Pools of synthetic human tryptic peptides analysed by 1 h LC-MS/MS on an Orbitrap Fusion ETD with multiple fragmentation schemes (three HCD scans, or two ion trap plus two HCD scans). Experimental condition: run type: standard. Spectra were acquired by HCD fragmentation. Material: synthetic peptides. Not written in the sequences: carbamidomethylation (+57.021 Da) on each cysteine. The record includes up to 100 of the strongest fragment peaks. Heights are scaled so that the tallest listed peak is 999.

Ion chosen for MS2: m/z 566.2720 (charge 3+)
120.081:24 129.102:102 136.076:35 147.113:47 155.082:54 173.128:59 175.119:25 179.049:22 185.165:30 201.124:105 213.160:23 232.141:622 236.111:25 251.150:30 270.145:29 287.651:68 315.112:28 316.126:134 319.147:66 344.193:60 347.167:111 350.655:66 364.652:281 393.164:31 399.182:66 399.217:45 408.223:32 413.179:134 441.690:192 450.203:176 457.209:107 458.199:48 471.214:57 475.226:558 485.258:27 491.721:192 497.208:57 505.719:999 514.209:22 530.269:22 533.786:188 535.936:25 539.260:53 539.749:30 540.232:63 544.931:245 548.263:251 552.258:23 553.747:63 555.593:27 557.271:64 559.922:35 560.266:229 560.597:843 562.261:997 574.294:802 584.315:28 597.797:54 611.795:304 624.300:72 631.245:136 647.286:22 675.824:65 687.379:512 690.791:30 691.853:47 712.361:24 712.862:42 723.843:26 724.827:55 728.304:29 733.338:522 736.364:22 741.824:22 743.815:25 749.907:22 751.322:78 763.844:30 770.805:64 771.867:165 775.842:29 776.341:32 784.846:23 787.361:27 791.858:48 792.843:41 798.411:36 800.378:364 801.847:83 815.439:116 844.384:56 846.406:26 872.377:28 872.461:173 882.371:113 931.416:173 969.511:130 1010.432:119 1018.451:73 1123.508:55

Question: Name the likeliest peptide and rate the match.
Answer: {"PGCRCPPGQLVQDGR": "confident"}

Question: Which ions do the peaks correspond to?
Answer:
  175.119 y(1)
  232.141 y(2)
  347.167 y(3)
  475.226 y(4)
  574.294 y(5)
  287.651 y(5)^2
  687.379 y(6)
  344.193 y(6)^2
  815.439 y(7)
  408.223 y(7)^2
  872.461 y(8)
  969.511 y(9)
  485.258 y(9)^2
  533.786 y(10)^2
  691.853 y(12)^2
  771.867 y(13)^2
  800.378 y(14)^2
  155.082 b(2)
  315.112 b(3)
  471.214 b(4)
  236.111 b(4)^2
  631.245 b(5)
  316.126 b(5)^2
  728.304 b(6)
  364.652 b(6)^2
  413.179 b(7)^2
  882.371 b(8)
  441.690 b(8)^2
  1010.432 b(9)
  505.719 b(9)^2
  1123.508 b(10)
  562.261 b(10)^2
  611.795 b(11)^2
  675.824 b(12)^2
  733.338 b(13)^2
  458.199 y(4)-NH3
  557.271 y(5)-NH3
  798.411 y(7)-NH3
  399.217 y(7)-H2O^2
  791.858 y(14)-NH3^2
  497.208 b(9)-NH3^2
  553.747 b(10)-NH3^2
  724.827 b(13)-NH3^2
  560.266 p-H2O^3
  560.597 p-NH3^3
  185.165 internal LV-CO
  213.160 internal LV

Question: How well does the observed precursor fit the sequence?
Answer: Taking 566.2717 as the calculated m/z, the error equals +0.5 ppm.

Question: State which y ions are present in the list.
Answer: y1, y2, y3, y4, y5, y6, y7, y8, y9, y10, y12, y13 and y14.